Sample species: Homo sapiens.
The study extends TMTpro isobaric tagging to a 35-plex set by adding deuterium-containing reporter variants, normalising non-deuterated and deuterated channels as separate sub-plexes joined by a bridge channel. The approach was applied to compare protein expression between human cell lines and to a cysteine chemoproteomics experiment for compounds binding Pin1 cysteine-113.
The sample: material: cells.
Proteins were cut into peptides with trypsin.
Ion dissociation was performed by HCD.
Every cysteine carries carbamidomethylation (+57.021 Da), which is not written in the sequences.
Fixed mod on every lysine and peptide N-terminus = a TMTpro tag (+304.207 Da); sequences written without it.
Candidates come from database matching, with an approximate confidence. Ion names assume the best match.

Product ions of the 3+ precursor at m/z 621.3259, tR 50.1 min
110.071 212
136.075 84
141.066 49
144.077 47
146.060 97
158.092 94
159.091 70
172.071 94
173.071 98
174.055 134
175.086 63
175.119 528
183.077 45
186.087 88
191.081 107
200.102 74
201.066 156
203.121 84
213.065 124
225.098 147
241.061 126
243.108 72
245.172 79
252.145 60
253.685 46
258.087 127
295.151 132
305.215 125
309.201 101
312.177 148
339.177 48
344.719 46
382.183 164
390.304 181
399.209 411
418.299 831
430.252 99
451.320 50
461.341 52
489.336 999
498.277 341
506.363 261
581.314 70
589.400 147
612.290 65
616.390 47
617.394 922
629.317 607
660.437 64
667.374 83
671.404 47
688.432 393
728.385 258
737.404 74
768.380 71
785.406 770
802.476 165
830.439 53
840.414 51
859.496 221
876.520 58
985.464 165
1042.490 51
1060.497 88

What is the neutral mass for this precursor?
1860.956 Da, which is the difference m/z − 1.00728 multiplied by 3.

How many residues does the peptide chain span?
The peptide is 14 residues long.

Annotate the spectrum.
[(489.336, "b2+"), (617.394, "b3+"), (418.299, "b1+"), (785.406, "y7+"), (629.317, "y5+"), (175.119, "y1+"), (399.209, "y3+"), (688.432, "b4+"), (498.277, "y4+"), (728.385, "y6+"), (859.496, "b6+"), (110.071, "imm(H)"), (390.304, "a1+"), (985.464, "y8-H2O+"), (802.476, "b5+"), (382.183, "y3-NH3+"), (312.177, "y2+"), (225.098, "internal SH"), (589.400, "a3+"), (295.151, "y2-NH3+"), (305.215, "intact tag"), (172.071, "internal NG"), (158.092, "y1-NH3+"), (1060.497, "y9+"), (186.087, "internal AN"), (200.102, "internal AQ"), (243.108, "internal ANG"), (768.380, "y7-NH3+"), (159.091, "imm(W)"), (612.290, "y5-NH3+"), (660.437, "a4+"), (461.341, "a2+"), (1042.490, "y9-H2O+"), (144.077, "internal NG-CO"), (671.404, "b4-NH3+")]

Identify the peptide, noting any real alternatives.
LAQANGW(+31.99)GVMVSHR [90%]

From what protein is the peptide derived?
Alpha-enolase (ENO1, P06733), residues 359 to 372.

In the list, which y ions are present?
y1, y2, y3, y4, y5, y6, y7 and y9.

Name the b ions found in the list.
b1, b2, b3, b4, b5 and b6.